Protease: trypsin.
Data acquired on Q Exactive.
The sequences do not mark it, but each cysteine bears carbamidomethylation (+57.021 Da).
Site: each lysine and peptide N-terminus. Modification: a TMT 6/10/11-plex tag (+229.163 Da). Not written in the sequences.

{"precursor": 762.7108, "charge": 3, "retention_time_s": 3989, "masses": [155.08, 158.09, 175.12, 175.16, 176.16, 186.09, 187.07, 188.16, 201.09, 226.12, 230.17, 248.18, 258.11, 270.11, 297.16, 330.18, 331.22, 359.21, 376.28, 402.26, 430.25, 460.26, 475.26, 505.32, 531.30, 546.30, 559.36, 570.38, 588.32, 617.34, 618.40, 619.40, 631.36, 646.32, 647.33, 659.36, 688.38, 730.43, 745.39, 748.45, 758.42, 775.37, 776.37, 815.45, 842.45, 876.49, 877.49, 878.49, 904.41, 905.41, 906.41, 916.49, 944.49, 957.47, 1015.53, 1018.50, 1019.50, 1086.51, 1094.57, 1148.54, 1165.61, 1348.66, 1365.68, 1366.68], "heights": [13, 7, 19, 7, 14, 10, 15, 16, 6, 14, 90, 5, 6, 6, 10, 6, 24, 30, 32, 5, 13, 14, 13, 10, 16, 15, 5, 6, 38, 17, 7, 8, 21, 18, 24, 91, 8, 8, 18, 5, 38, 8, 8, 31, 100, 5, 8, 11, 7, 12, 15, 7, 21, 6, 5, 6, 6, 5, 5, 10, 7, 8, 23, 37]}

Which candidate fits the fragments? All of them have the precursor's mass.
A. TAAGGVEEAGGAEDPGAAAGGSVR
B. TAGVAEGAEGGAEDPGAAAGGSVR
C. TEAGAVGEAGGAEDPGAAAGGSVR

C; TEAGAVGEAGGAEDPGAAAGGSVR. Looking at matched b and y ions, we get 14 for A, 14 for B and 18 for C.

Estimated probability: 0.99
Labelled peaks:
* 155.08 = internal PG
* 158.09 = y1-NH3+
* 175.12 = y1+
* 186.09 = internal AGG
* 187.07 = internal GE
* 201.09 = internal EA
* 226.12 = internal PGA
* 230.17 = cleaved tag
* 258.11 = internal EAG
* 270.11 = internal DPG
* 297.16 = internal PGAA
* 331.22 = b1+
* 460.26 = b2+
* 475.26 = y5+
* 531.30 = b3+
* 546.30 = y6+
* 588.32 = b4+
* 617.34 = y7+
* 631.36 = a5+
* 659.36 = b5+
* 688.38 = y8+
* 730.43 = a6+
* 745.39 = y9+
* 758.42 = b6+
* 815.45 = b7+
* 842.45 = y10+
* 916.49 = a8+
* 944.49 = b8+
* 957.47 = y11+
* 1015.53 = b9+
* 1086.51 = y12+